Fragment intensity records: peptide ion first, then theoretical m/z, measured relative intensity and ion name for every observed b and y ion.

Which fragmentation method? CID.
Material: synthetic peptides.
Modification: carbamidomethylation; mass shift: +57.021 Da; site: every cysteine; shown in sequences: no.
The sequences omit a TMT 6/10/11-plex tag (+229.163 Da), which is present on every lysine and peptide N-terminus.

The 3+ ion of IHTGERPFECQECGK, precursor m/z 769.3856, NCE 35
343.25	38	b1+
376.28	12	y1+
433.30	12	y2+
462.27	25	b6++
480.31	25	b2+
593.33	50	y3+
648.85	62	b9++
692.32	25	y9++
722.37	25	y4+
728.86	38	b10++
850.43	12	y5+
857.41	38	b12++
863.40	38	y12++
913.92	38	y13++
937.43	12	b13++
965.94	12	b14++
982.45	100	y14++
1010.46	38	y6+
1383.62	12	y9+

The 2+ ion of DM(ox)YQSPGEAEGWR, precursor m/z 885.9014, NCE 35
345.20	33	b1+
418.22	67	y3+
618.30	67	y5+
783.35	33	b4+
870.39	33	b5+
901.42	100	y8+
988.45	67	y9+
1153.50	33	b8+
1353.58	33	b10+

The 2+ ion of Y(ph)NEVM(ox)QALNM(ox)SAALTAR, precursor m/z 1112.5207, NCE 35
347.20	3	y3+
460.29	4	y4+
473.20	5	b1+
531.32	6	y5+
532.28	1	y10++
587.24	5	b2+
602.36	4	y6+
689.39	6	y7+
716.29	11	b3+
815.35	11	b4+
819.40	1	y15++
836.43	3	y8+
950.47	11	y9+
962.39	7	b5+
1063.56	100	y10+
1090.45	11	b6+
1134.59	6	y11+
1161.48	8	b7+
1262.65	6	y12+
1274.57	11	b8+
1388.61	6	b9+
1409.69	6	y13+
1508.76	4	y14+
1535.65	3	b10+
1637.80	2	y15+
1751.84	3	y16+
1764.75	3	b13+
1877.84	4	b14+